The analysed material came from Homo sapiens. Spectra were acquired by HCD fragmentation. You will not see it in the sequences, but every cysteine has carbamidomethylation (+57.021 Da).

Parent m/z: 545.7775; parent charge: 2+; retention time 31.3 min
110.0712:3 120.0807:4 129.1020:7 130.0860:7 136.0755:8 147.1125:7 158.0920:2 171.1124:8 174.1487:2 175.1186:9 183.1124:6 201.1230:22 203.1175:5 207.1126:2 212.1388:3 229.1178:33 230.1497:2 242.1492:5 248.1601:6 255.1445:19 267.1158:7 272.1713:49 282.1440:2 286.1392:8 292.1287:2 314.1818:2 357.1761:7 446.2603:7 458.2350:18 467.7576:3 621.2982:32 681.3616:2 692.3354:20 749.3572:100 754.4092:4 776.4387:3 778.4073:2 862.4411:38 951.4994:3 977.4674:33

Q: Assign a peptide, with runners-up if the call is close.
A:
- IDIGAYGEPR 99%

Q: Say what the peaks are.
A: 749.3572: y7; 272.1713: y2; 862.4411: y8; 977.4674: y9; 229.1178: b2; 621.2982: y5; 201.1230: a2; 692.3354: y6; 255.1445: y2-NH3; 458.2350: y4; 175.1186: y1; 171.1124: int(IG); 136.0755: Y immonium; 286.1392: int(DIG); 357.1761: int(DIGA); 242.1492: int(IGA); 292.1287: int(GAY); 158.0920: y1-NH3

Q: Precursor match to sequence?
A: Calculated m/z 545.7800 implies an error of -4.6 ppm.

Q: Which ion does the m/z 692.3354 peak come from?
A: The signal at m/z 692.3354 corresponds to y6, namely the last 6 residues (AYGEPR), charge 1+.

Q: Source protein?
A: Delta(24)-sterol reductase (DHCR24, Q15392), residues 435 to 444.